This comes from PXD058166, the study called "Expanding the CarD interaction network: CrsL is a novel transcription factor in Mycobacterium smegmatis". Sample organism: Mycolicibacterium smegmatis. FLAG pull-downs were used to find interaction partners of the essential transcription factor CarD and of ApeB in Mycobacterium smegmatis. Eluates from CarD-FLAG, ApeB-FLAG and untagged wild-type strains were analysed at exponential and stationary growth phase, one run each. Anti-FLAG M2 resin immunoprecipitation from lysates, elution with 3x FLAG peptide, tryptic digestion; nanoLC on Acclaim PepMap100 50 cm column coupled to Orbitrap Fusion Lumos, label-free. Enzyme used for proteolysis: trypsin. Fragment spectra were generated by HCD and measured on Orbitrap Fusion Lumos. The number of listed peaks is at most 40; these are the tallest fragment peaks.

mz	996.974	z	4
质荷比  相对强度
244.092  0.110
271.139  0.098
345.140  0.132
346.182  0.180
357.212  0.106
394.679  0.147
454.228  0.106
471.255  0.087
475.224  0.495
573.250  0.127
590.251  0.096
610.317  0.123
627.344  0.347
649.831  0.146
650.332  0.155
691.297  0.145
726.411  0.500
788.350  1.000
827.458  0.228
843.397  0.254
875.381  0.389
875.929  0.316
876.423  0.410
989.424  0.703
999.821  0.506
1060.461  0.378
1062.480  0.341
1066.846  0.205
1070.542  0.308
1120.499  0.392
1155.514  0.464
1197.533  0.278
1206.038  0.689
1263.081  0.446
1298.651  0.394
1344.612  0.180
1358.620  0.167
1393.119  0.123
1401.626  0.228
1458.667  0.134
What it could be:
1) KVENGVVTDQIDYLTADEEDRHVVAQANSPTDENGR (99%)
Intensity explained: 83%
Protein match: DNA-directed RNA polymerase subunit beta (rpoB, P60281)
Order taken from the database: K1-E3, G5-V6, D9-Q10, Y13-L14, A16-D17, E18-D20, R21-H22, V24-Q26, N34-R36
Ion assignments:
346.182 y3 +NGR
475.224 y4 +E
590.251 y5 +D
691.297 y6 +T
788.350 y7 +P
394.679 y7 2+
875.381 y8 +S
989.424 y9 +N
1060.461 y10 +A
1358.620 y13 +VAQ
875.929 y16 2+ +RHV
1062.480 y19 2+ +EED
1155.514 y21 2+ +AD
1206.038 y22 2+ +T
1401.626 y25 2+ +DYL
357.212 b3 +KVE
471.255 b4 +N
627.344 b6 +GV
726.411 b7 +V
827.458 b8 +T
1070.542 b10 +DQ
1298.651 b12 +ID
649.831 b12 2+
843.397 b22 3+
876.423 b23 3+ +V
1197.533 y22-NH3 2+
1393.119 y25-NH3 2+
454.228 b4-NH3
610.317 b6-NH3
244.092 EN internal
271.139 NGV internal
345.140 TDQ internal
650.332 b12 2+ M+1